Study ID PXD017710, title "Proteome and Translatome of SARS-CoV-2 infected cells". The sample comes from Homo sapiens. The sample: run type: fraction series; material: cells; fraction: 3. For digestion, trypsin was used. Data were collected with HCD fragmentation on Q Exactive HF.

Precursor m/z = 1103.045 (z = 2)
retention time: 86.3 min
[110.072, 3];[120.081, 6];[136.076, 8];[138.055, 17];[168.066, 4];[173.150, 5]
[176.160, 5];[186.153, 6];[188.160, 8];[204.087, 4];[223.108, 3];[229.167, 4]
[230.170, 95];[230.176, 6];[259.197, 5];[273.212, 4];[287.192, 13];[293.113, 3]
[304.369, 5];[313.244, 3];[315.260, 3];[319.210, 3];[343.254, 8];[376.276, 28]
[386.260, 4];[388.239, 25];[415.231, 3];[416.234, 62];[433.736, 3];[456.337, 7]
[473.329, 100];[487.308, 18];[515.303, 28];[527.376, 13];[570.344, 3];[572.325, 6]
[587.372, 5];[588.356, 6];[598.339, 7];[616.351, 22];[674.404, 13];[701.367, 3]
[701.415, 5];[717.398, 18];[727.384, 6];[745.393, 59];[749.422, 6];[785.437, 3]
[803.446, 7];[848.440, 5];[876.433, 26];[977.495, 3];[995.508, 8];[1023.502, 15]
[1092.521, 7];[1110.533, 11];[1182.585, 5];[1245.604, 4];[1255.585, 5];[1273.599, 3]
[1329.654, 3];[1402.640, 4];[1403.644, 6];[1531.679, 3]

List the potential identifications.
(tmt)-GEVTEMFSYEESNPK(tmt) - 99%

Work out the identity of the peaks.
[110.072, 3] unknown;[120.081, 6] imm F;[136.076, 8] imm Y;[138.055, 17] unknown;[168.066, 4] unknown;[173.150, 5] unknown
[176.160, 5] unknown;[186.153, 6] unknown;[188.160, 8] unknown;[204.087, 4] unknown;[223.108, 3] unknown;[229.167, 4] unknown
[230.170, 95] tag ion;[230.176, 6] unknown;[259.197, 5] a1+;[273.212, 4] unknown;[287.192, 13] b1+;[293.113, 3] int(YE)
[304.369, 5] unknown;[313.244, 3] unknown;[315.260, 3] unknown;[319.210, 3] unknown;[343.254, 8] unknown;[376.276, 28] y1+
[386.260, 4] unknown;[388.239, 25] a2+;[415.231, 3] unknown;[416.234, 62] b2+;[433.736, 3] unknown;[456.337, 7] unknown
[473.329, 100] y2+;[487.308, 18] a3+;[515.303, 28] b3+;[527.376, 13] unknown;[570.344, 3] y3-NH3+;[572.325, 6] unknown
[587.372, 5] y3+;[588.356, 6] a4+;[598.339, 7] b4-H2O+;[616.351, 22] b4+;[674.404, 13] y4+;[701.367, 3] unknown
[701.415, 5] unknown;[717.398, 18] a5+;[727.384, 6] b5-H2O+;[745.393, 59] b5+;[749.422, 6] unknown;[785.437, 3] y5-H2O+
[803.446, 7] y5+;[848.440, 5] a6+;[876.433, 26] b6+;[977.495, 3] unknown;[995.508, 8] a7+;[1023.502, 15] b7+
[1092.521, 7] b8-H2O+;[1110.533, 11] b8+;[1182.585, 5] y8+;[1245.604, 4] a9+;[1255.585, 5] b9-H2O+;[1273.599, 3] b9+
[1329.654, 3] y9+;[1402.640, 4] b10+;[1403.644, 6] b10+ isotope;[1531.679, 3] b11+

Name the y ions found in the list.
y1, y2, y3, y4, y5, y8 and y9.

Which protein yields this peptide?
Signal peptide peptidase (HM13, Q8TCT9), residues 338 to 352.

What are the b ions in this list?
b1, b2, b3, b4, b5, b6, b7, b8, b9, b10 and b11.